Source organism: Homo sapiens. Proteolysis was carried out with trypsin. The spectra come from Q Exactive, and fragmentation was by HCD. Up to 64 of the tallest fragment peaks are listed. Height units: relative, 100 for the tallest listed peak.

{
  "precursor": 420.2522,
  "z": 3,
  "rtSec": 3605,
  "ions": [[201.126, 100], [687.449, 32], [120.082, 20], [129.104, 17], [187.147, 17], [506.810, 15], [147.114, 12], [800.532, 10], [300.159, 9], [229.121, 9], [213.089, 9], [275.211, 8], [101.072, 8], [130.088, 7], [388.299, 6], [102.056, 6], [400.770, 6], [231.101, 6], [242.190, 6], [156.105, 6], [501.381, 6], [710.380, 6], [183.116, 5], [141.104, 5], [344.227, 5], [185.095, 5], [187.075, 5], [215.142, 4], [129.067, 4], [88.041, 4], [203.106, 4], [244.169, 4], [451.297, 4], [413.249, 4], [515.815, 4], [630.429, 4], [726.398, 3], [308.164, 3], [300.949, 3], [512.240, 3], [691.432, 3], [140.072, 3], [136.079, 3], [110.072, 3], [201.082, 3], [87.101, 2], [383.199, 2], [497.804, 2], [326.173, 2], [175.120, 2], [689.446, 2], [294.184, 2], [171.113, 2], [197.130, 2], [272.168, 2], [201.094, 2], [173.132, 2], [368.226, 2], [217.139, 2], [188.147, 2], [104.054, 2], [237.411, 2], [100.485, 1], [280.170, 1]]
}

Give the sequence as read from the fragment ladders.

A neutral mass of 1257.735 Da follows from the precursor at m/z 420.2522 with charge 3+.

The y-ion series, read from the C-terminus, with a start of 19.018 (water plus a proton):
y1 147.114: +128.096 = K
y2 275.211: +128.097 = K
y3 388.299: +113.088 = L/I
y4 501.381: +113.082 = L/I
y5 630.429: +129.048 = E
y6 687.449: +57.020 = G
y7 800.532: +113.083 = L/I
Step from the final y ion to the whole peptide (MH+): 458.21 = an open gap

The steps fix (458.21 Da)LGELLKK, where a mass stands for residues that they leave open. L is written for L/I.

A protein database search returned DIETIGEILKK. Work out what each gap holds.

- DIET: calculated 458.201, observed 458.21
Total: 1257.718 Da calculated, 1257.735 Da from the precursor.

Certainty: 0.99
Fragment ions: 88.041 a1, 102.056 imm E, 129.104 y1-H2O, 130.088 y1-NH3, 147.114 y1, 171.113 int IG, 187.075 int GE, 187.147 int TI-CO, 197.130 int TI-H2O, 201.126 a2, 203.106 int ET-CO, 213.089 int ET-H2O, 215.142 int TI, 229.121 b2, 231.101 int ET, 242.190 int LK, 275.211 y2, 300.159 int IGE, 344.227 y6^2, 388.299 y3, 400.770 y7^2, 451.297 y8^2, 501.381 y4, 506.810 y9-H2O^2, 515.815 y9^2, 630.429 y5, 687.449 y6, 800.532 y7